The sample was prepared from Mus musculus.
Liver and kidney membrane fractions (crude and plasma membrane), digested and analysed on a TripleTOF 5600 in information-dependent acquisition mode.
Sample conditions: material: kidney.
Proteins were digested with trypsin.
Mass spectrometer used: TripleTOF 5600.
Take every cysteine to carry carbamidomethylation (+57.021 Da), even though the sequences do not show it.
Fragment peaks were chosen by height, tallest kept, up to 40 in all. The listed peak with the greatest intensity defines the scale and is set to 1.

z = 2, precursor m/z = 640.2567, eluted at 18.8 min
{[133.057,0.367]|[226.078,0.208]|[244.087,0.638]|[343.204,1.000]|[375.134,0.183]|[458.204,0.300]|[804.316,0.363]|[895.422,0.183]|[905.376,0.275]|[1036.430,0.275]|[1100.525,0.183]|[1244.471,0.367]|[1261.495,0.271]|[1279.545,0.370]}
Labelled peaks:
| m/z | ion |
|---|---|
| 343.204 | y3 +PAR |
| 804.316 | y7 |
| 905.376 | y8 +T |
| 1036.430 | y9 +M |
| 375.134 | b3 +DQM |
| 226.078 | b2-18 |
Proposed peptides: {"DQMTCEGDPAR": "90%"}
Theoretical neutral mass: 1278.4969 Da
Error: +1.5 ppm
Intensity explained: 46%
Cleavages seen: 4 of 10
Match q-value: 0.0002
Source protein: Low-density lipoprotein receptor-related protein 2 (Lrp2, A2ARV4)
Protein positions: 1008-1018
Protein's organism: Mus musculus
Neutral mass: 1278.499 Da